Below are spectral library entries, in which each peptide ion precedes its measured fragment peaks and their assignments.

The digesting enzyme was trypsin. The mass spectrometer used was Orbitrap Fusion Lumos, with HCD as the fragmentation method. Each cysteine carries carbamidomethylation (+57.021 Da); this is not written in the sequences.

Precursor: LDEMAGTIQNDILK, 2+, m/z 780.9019
1001.565:999 [y9]
141.103:951
229.119:942 [b2]
358.162:923 [b3]
120.081:812
136.076:744
129.103:646 [y1-H2O]
1072.603:623 [y10]
1258.568:545
1257.566:538
215.140:525
272.176:510
159.092:487
147.113:487 [y1]
726.464:464
245.078:461
201.124:447 [a2]
219.150:371
843.496:347 [y7]
825.532:338
874.489:321
730.411:318 [y6]
300.172:317
704.384:313
1011.612:311
217.082:305
243.135:294
130.087:278 [y1-NH3]
175.119:266
240.135:264
602.352:259 [y5]
1005.529:250
376.119:244 [DEM internal]
329.194:226
244.166:225
260.198:218 [y2]
944.543:215 [y8]
418.231:213
130.066:202
197.129:188
Conf.: firm

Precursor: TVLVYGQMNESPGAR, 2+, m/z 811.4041
314.209:999 [b3]
201.124:899 [b2]
1209.534:810 [y11]
173.129:745 [a2]
1046.471:739 [y10]
387.189:327
400.232:323 [y4]
861.391:285 [y8]
487.264:281 [y5]
136.076:280 [imm(Y)]
185.165:277 [VL-CO internal]
730.350:239 [y7]
169.098:221
1126.631:215
413.278:201 [b4]
1308.602:184 [y12]
240.135:184
213.161:156 [VL internal]
498.221:149
181.050:149
989.449:144 [y9]
186.077:142
144.066:136
219.098:135
204.087:131
138.055:130
141.103:128
129.103:120
175.120:119 [y1]
148.061:118
196.097:112
201.088:107
126.055:105
385.283:100 [a4]
427.184:100
298.141:97
269.187:97
272.125:92
616.307:88 [y6]
299.125:88
Conf.: firm